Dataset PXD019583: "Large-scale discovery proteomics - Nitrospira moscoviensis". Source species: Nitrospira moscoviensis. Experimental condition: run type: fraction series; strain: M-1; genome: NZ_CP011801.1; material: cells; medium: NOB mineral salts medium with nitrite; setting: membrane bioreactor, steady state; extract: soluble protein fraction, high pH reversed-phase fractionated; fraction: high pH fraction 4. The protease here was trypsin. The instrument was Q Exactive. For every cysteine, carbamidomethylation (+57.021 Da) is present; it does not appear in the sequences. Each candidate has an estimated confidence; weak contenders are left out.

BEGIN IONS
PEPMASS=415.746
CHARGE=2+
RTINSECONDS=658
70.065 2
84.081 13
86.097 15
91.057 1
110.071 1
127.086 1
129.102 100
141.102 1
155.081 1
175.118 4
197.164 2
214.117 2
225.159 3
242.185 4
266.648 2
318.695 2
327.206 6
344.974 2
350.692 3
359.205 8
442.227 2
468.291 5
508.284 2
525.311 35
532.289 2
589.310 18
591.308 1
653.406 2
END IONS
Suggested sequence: LKGPLM[+15.9949]R (99%)
Intensity explained: 51%
Cleavages seen: 4 of 6
Stretches of unproven order: P4-M6
Fragment ions:
y1: 175.12
y4: 532.29
y4 2+: 266.65
y5: 589.31
y6 2+: 359.21
b2: 242.19
y4-CH4SO: 468.29
y5-CH4SO: 525.31
y6-CH4SO: 653.41
y6-CH4SO 2+: 327.21
y6-NH3 2+: 350.69
b2-NH3: 225.16
imm P: 70.07
imm K-NH3: 84.08
imm L/I: 86.10